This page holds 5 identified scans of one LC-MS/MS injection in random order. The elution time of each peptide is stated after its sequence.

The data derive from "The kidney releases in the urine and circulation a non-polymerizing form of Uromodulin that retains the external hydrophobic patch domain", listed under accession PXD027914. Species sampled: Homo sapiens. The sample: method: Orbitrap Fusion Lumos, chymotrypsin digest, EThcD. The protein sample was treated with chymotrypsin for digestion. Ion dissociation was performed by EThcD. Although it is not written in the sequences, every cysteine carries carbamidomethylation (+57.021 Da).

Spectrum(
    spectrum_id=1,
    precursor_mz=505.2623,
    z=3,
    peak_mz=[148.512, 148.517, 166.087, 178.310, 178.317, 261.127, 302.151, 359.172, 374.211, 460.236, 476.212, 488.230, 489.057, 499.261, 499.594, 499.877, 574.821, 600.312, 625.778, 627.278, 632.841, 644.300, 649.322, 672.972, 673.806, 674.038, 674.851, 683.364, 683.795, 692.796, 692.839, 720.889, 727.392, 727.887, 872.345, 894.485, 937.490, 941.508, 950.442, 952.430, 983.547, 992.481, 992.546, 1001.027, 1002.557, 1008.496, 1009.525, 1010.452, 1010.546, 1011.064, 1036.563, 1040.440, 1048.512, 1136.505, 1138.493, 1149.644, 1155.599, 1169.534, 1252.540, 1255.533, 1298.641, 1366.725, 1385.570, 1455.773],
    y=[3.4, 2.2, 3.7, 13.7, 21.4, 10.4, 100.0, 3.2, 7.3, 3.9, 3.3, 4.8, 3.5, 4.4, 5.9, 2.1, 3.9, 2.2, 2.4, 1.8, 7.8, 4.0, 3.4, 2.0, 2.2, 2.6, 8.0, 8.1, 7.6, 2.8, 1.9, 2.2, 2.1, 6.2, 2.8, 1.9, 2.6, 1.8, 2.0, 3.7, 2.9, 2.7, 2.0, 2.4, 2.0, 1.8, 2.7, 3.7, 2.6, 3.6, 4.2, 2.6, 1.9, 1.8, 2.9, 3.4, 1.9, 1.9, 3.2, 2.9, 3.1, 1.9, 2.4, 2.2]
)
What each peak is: y1 166.087; parent-H2O+++ 499.261; parent-H2O+++ isotope 499.594; c11++ 632.841; z11++ 649.322; b12++ 674.851; c12++ 683.364; z12++ 692.839; c8 937.490; c9 1036.563; y9 1048.512; c10 1149.644; z10 1169.534; z11+H 1298.641
Best hit: LSKHMPPEVLDTF (0.99)
Retention time: 65.8 min

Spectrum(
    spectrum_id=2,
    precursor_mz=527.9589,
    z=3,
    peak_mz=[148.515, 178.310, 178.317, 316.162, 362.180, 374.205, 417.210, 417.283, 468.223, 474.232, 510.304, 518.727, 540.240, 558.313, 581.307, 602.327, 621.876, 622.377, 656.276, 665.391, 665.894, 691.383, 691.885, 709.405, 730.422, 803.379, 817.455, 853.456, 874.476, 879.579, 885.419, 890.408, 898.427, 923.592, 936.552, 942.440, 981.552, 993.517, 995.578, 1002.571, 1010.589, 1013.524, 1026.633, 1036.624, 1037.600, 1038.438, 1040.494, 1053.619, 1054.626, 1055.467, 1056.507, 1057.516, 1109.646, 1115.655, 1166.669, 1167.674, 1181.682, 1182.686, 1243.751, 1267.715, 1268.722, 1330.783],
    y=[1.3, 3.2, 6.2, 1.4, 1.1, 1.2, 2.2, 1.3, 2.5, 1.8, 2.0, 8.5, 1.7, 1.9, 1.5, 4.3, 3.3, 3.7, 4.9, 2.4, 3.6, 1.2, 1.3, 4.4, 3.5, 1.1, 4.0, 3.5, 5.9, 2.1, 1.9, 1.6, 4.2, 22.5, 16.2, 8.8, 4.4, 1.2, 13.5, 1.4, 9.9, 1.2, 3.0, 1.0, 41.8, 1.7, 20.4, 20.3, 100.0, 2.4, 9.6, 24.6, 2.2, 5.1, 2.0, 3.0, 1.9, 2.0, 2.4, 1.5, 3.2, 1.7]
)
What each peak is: c3 316.162; c4 417.210; z4 468.223; c5 474.232; z5 581.307; c6 602.327; c12++ 622.377; c13++ 665.894; z13++ 691.383; z13++ isotope 691.885; z6 709.405; c7 730.422; c8 817.455; z8 853.456; c9 874.476; z9 981.552; c10 1002.571; z10 1109.646; c11 1115.655; z11 1166.669; z11+H 1167.674; y11 1182.686; c12 1243.751; z12 1267.715; z12+H 1268.722; c13 1330.783
Best hit: SPNTGKKSGKIKSSY (0.99)
Retention time: 5.9 min

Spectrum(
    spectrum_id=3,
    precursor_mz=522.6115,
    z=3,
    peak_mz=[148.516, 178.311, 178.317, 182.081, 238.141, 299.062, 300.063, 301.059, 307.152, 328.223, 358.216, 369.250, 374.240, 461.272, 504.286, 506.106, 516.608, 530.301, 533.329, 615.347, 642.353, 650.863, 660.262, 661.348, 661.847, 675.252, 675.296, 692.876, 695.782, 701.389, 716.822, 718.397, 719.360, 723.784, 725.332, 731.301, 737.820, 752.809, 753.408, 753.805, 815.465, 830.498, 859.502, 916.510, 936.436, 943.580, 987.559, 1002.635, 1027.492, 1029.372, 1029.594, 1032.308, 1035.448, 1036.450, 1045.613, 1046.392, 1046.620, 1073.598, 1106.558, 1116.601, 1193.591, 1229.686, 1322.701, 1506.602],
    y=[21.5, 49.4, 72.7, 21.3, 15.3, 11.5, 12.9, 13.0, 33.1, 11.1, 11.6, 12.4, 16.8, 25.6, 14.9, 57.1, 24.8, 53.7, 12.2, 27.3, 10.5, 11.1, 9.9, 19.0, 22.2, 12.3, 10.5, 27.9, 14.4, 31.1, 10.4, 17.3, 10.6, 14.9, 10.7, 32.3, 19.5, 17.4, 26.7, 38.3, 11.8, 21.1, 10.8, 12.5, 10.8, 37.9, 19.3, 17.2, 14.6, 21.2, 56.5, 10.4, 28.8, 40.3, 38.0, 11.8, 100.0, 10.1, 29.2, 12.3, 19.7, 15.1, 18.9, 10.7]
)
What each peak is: y1 182.081; c4 461.272; parent-H2O+++ 516.608; c10++ 615.347; b11++ 642.353; c11++ 650.863; b12++ 692.876; c12++ 701.389; c7 859.502; c8 987.559; z9 1106.558; c9 1116.601; c10 1229.686
Best hit: DVKTRLEQEIATY (0.99)
Retention time: 93.5 min

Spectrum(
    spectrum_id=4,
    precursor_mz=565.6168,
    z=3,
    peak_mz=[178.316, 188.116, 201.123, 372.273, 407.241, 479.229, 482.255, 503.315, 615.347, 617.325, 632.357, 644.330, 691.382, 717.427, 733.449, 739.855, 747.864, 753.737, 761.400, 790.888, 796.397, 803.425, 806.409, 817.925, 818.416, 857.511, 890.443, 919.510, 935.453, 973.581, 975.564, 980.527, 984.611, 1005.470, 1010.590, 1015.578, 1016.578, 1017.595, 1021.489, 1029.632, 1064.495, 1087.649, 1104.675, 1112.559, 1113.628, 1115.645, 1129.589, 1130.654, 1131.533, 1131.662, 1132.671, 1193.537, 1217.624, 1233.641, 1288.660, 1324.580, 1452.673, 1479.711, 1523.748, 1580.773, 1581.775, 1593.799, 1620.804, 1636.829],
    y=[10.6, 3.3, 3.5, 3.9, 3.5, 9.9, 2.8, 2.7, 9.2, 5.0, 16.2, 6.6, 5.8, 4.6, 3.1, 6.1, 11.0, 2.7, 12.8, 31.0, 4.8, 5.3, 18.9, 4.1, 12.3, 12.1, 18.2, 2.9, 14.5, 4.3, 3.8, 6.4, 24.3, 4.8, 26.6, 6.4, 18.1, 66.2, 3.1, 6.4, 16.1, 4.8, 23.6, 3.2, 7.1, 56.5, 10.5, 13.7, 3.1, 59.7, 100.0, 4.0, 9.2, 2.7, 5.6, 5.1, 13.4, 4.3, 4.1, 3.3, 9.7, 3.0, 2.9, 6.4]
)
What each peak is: b2 201.123; z3 372.273; c4 479.229; z4 503.315; y10++ 617.325; z5 632.357; c6 691.382; z12++ 739.855; y12++ 747.864; z6 761.400; c13++ 790.888; z13++ 796.397; c7 806.409; z7 890.443; c8 935.453; z8 1005.470; y8 1021.489; c9 1064.495; c10 1193.537; z10 1217.624; y10 1233.641; c11 1324.580; c12 1452.673; z12+H 1479.711; c13 1580.773
Best hit: SITCLVDEEEMKKL (0.99)
Retention time: 76.8 min

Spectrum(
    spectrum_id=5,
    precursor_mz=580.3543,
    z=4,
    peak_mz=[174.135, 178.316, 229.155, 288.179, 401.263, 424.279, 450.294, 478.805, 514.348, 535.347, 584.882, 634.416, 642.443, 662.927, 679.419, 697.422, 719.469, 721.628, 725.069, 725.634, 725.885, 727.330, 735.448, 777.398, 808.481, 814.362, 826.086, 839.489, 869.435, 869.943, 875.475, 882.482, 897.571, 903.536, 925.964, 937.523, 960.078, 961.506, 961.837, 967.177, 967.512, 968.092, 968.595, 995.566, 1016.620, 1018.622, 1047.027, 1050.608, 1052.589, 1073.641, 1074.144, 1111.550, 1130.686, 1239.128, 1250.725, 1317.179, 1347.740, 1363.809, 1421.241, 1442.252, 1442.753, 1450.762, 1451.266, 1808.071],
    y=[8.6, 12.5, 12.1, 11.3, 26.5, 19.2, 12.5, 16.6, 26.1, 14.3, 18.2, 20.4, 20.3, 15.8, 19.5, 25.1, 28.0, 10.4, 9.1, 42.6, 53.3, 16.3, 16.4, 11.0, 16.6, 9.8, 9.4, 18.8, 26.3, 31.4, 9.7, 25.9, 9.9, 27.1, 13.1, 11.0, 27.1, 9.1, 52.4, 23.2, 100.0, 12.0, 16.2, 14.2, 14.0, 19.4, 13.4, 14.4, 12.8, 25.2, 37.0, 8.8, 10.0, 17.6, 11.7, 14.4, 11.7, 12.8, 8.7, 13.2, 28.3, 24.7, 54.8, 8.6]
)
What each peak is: c1 174.135; y2 229.155; c2 288.179; c3 401.263; c7++ 450.294; c8++ 478.805; c4 514.348; c9++ 535.347; c10++ 584.882; c11++ 634.416; c5 642.443; c12++ 662.927; c19+++ 679.419; b20+++ 697.422; c13++ 719.469; c21+++ 735.448; z17++ 839.489; z9 882.482; c16++ 897.571; z18++ 903.536; z19++ 960.078; y19++ 968.092; y19++ isotope 968.595; z10 995.566; z20++ 1016.620; c19++ 1018.622; z11 1052.589; z21++ 1073.641; z21++ isotope 1074.144; z13 1250.725; z14 1363.809
Best hit: RNILKEKGIVVGIKLDQGGAPL (0.99)
Retention time: 76.2 min